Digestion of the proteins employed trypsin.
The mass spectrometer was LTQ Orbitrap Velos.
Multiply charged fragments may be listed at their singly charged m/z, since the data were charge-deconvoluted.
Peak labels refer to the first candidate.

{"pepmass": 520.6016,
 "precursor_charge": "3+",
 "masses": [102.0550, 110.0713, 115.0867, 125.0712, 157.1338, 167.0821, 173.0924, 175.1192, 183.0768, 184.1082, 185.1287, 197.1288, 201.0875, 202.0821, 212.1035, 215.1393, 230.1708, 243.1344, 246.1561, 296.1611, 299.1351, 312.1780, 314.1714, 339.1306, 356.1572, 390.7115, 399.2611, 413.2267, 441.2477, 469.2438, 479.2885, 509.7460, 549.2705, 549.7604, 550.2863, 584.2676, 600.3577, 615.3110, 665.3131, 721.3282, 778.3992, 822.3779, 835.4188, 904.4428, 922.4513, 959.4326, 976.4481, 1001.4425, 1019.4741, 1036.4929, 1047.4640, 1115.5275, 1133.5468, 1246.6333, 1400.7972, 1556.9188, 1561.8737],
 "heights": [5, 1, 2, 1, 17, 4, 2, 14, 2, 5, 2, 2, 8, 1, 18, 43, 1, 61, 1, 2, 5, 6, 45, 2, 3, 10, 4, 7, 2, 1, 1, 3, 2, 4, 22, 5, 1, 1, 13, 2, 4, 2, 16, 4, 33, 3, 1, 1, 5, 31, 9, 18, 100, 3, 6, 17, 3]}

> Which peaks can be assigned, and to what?
102.0550 imm(E) | 110.0713 imm(H) | 157.1338 AI-CO internal | 173.0924 EA-CO internal | 175.1192 y1 | 183.0768 EA-H2O internal | 184.1082 PN-CO internal | 185.1287 AI internal | 201.0875 EA internal | 202.0821 NS internal | 212.1035 PN internal | 215.1393 a2 | 243.1344 b2 | 296.1611 b3-H2O | 299.1351 PNS internal | 312.1780 y2 | 314.1714 b3 | 356.1572 PNSG internal | 413.2267 y3 | 469.2438 PNSGL internal | 509.7460 y9-H2O^2 | 550.2863 y4 | 584.2676 PNSGLD internal | 615.3110 y11-NH3^2 | 665.3131 y5 | 778.3992 y6 | 835.4188 y7 | 904.4428 y8-H2O | 922.4513 y8 | 1019.4741 y9-NH3 | 1036.4929 y9 | 1115.5275 y10-H2O | 1133.5468 y10 | 1246.6333 y11

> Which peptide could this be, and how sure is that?
LEAIPNSGLDHTHR
Estimated confidence: 0.99

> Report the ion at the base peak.
The peak at m/z 1133.5468 comes from y10, that is, the last 10 residues (PNSGLDHTHR), charge 1+.

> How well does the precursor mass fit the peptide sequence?
Calculated m/z 520.6023 implies an error of -1.4 ppm.

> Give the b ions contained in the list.
b2 and b3.